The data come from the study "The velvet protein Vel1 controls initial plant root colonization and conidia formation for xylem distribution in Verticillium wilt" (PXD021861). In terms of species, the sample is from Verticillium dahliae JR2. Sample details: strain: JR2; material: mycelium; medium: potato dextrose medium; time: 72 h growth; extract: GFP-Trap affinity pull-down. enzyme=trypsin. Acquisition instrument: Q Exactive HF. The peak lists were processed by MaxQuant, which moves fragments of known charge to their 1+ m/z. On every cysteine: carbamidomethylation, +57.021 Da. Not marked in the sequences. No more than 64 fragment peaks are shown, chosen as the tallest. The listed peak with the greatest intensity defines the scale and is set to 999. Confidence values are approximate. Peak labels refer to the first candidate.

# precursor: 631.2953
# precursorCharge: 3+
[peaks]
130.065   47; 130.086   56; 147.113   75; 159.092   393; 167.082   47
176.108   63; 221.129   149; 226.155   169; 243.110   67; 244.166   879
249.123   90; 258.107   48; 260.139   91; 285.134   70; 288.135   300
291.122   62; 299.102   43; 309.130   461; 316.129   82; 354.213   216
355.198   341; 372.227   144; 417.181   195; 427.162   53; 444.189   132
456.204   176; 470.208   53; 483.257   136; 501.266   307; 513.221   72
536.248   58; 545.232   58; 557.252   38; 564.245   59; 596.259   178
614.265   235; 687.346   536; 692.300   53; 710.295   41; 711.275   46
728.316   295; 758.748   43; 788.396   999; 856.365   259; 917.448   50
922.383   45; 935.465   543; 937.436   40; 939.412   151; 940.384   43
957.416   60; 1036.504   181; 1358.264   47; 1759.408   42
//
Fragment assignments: 147.113 y1 +K | 244.166 y2 +P | 372.227 y3 +Q | 501.266 y4 +E | 687.346 y5 +W | 788.396 y6 +T | 935.465 y7 +F | 1036.504 y8 +T | 309.130 b3 +NGH | 456.204 b4 +F | 513.221 b5 +G | 614.265 b6 +T | 728.316 b7 +N | 856.365 b8 +Q | 957.416 b9 +T | 130.086 y1-NH3 | 226.155 y2-H2O | 354.213 y3-H2O | 355.198 y3-NH3 | 483.257 y4-H2O | 917.448 y7-H2O | 291.122 b3-H2O | 596.259 b6-H2O | 710.295 b7-H2O | 711.275 b7-NH3 | 939.412 b9-H2O | 940.384 b9-NH3 | 470.208 b9-H2O(2+) | 221.129 int(TF-CO) | 243.110 int(NQ) | 249.123 int(TF) | 258.107 int(EQ) | 260.139 int(TW-CO) | 285.134 int(HF) | 288.135 int(TW) | 316.129 int(WE) | 444.189 int(WEQ) | 536.248 int(TFTW) | 545.232 int(TWEQ) | 564.245 int(FTWE) | 159.092 Imm-W
Interpretation: NGHFGTNQTFTWEQPK (99%)
Modified residues: none
Monoisotopic mass: 1890.8649 Da
Mass error: -0.4 ppm
Bond coverage: 13 of 15